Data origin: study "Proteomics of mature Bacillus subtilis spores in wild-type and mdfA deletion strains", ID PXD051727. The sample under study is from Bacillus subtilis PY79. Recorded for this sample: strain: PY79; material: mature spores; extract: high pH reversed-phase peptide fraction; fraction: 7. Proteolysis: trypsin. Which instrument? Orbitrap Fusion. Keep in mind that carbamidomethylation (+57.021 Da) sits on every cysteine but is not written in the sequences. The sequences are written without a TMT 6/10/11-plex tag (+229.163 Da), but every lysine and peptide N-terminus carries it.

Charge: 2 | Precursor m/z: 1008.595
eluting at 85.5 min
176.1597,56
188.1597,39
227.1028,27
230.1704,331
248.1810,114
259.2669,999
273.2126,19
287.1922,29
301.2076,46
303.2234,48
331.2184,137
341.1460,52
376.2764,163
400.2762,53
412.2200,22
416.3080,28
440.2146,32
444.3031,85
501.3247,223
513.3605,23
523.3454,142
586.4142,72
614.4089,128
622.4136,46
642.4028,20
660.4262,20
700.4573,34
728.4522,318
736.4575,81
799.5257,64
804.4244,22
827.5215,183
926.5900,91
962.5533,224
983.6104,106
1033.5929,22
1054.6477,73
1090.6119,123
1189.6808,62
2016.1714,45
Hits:
1. TLGINVVGAPENVFK (prob. 0.99)
Elemental formula: C87[13C]8H156N20[15N]2O25
Theoretical neutral mass: 2015.1821 Da
Backbone bonds with an ion: 13 of 14
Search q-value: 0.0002
Protein match: Iron(3+)-hydroxamate-binding protein FhuD (fhuD, P37580)
Protein's organism: Bacillus subtilis
Peak identities:
- cleaved tag, 230.1704
- b5, 728.4522
- y6, 962.5533
- b3, 501.3247
- b6, 827.5215
- y1, 376.2764
- y2, 523.3454
- b1, 331.2184
- b4, 614.4089
- y8, 1090.6119
- b8, 983.6104
- b7, 926.5900
- b2, 444.3031
- y4, 736.4575
- b9, 1054.6477
- a4, 586.4142
- a6, 799.5257
- y9, 1189.6808
- int. PEN, 341.1460
- a1, 303.2234
- y3, 622.4136
- a5, 700.4573
- int. PENV, 440.2146
- a2, 416.3080
- int. PE, 227.1028
- y7, 1033.5929